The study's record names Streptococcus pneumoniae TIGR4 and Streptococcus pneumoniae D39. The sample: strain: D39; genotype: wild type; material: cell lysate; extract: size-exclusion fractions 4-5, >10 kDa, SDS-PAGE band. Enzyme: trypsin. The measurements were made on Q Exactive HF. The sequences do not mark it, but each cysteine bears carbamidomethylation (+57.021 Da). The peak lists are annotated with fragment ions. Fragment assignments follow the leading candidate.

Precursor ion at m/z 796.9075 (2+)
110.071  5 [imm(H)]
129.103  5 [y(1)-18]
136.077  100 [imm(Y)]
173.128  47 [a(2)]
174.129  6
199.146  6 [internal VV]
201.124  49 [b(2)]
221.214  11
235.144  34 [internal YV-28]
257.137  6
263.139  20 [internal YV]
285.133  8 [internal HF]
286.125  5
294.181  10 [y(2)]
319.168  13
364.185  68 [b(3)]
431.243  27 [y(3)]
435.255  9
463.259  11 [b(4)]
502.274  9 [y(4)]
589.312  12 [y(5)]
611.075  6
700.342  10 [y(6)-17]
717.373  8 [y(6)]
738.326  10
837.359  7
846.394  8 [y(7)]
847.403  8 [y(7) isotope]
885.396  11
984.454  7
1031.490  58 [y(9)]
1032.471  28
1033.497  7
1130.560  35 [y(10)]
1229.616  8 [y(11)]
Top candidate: SIYVVGQEQSAHFK
Match confidence: high, 99%
Modifications: none | Elemental formula: C72H109N19O22 | Mass error: +0.6 ppm | Protein: Arginine--tRNA ligase (argS, Q04I94) | Protein positions: 327-340 | Observed mass: 1591.800 Da | Order not shown by the fragments: S1-I2, G6-Q7, F13-K14